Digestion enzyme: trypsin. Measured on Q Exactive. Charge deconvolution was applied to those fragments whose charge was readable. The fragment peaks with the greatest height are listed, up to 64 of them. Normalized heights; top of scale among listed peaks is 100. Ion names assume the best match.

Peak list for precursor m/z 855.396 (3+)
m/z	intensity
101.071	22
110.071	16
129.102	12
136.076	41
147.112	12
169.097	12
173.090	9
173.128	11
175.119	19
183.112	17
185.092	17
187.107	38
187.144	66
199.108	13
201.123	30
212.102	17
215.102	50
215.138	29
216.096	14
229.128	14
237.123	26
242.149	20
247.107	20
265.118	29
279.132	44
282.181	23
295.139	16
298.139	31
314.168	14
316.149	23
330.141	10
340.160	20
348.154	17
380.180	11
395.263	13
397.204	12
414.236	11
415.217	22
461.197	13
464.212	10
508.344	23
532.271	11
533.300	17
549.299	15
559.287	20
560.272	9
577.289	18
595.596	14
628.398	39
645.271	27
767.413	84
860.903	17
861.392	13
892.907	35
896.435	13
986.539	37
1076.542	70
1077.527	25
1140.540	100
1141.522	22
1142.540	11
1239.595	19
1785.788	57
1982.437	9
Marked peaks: 101.07 (imm. Q), 110.07 (imm. H), 136.08 (imm. Y), 175.12 (y(1)), 187.11 (a(2)), 215.10 (b(2)), 229.13 (y(2)-17), 298.14 (int DVT-18), 314.17 (b(3)), 316.15 (int DVT), 330.14 (int QSN), 397.20 (b(4)-18), 415.22 (b(4)), 533.30 (y(5)), 560.27 (b(5)-18), 767.41 (y(7)), 860.90 (y(16)-64^2), 892.91 (y(16)^2), 1076.54 (y(10)-64), 1140.54 (y(10))
Leading candidate: VDVTYTTPSQSNMPM(+15.99)EPHSSLAR
Confidence in the match: fairly confident
Modifications: oxidation on M15; Theoretical neutral mass: 2563.1683 Da; Explained intensity: 42%; Cleavages seen: 8 of 22; Measured neutral mass: 2563.166 Da; Order taken from the database: V1-D2, Y5-T7, P8-M13, P14-E16, P17-H18, S19-A22